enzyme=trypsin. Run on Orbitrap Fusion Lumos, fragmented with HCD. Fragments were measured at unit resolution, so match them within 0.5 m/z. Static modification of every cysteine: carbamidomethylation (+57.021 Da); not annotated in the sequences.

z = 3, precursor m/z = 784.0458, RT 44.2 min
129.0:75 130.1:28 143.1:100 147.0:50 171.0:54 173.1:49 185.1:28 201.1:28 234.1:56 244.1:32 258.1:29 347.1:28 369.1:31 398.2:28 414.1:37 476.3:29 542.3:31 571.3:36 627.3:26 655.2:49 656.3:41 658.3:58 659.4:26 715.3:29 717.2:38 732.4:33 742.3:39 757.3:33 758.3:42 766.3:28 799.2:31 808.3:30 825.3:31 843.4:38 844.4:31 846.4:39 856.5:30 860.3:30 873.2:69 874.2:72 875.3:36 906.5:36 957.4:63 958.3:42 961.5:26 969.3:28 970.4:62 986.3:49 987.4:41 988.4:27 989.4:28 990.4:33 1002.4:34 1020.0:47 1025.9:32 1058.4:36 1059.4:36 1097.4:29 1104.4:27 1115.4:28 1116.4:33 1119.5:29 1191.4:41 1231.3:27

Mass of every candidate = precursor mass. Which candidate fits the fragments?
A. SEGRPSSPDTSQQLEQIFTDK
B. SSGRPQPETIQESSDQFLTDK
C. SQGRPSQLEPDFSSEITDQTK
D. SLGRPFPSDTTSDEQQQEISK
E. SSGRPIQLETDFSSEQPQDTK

Best fit: D

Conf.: firm
Assignments:
ion	m/z
y1-H2O	129.0
y1	147.0
a2	173.1
b2	201.1
y2	234.1
b3	258.1
y3	347.1
b4	414.1
y4	476.3
b6	658.3
b6 M+1	659.4
y6-NH3	715.3
y6	732.4
y7	860.3
b16^2	874.2
b9	957.4
b9 M+1	958.3
y17^2	969.3
y8	989.4
b18^2	1002.4
b10	1058.4
y9	1104.4
y10	1191.4